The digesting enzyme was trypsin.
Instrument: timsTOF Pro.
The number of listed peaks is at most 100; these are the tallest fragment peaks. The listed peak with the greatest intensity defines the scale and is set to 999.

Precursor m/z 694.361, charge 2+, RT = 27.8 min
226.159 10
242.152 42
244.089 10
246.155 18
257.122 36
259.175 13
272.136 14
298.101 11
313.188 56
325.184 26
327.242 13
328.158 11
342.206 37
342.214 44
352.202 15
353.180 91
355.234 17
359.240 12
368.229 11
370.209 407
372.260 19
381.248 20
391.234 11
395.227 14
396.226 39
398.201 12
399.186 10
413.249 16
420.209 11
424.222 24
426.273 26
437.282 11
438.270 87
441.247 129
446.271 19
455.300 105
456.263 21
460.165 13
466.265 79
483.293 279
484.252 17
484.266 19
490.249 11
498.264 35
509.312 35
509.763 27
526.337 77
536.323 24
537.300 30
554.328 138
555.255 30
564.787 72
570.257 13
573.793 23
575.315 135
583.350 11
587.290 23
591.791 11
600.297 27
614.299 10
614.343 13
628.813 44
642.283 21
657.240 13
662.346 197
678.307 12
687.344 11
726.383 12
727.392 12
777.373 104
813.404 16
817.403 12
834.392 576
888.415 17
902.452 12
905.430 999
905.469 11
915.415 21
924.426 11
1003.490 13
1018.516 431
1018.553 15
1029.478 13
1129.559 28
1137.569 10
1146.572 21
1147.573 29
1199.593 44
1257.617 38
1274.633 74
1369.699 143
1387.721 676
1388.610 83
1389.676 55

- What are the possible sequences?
  IGAQIAGDSESLAR
Confidence: confident
Other possibilities: none in contention

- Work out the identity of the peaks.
  242.152 b3, 246.155 y2, 313.188 int(AQI), 342.214 y3-17, 352.202 b4-18, 353.180 b4-17, 359.240 y3, 370.209 b4, 446.271 y4, 455.300 a5, 466.265 b5-17, 483.293 b5, 509.763 y10^2, 526.337 a6, 536.323 b6-18, 537.300 b6-17, 554.328 b6, 564.787 y11-18^2, 573.793 y11^2, 575.315 y5, 600.297 y12-18^2, 628.813 y13-18^2, 662.346 y6, 726.383 b8, 777.373 y7, 813.404 b9, 834.392 y8, 888.415 y9-17, 905.430 y9, 924.426 b10-18, 1018.516 y10, 1029.478 b11, 1129.559 y11-17, 1146.572 y11, 1147.573 y11 iso1, 1199.593 y12-18, 1257.617 y13-17, 1274.633 y13, 1387.721 precursor

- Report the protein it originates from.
  Protease HtpX homolog (htpX, B8H051), residues 215 to 228.

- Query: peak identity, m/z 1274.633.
  The ion y13 gives the peak at m/z 1274.633; it corresponds to the last 13 residues (GAQIAGDSESLAR), charge 1+.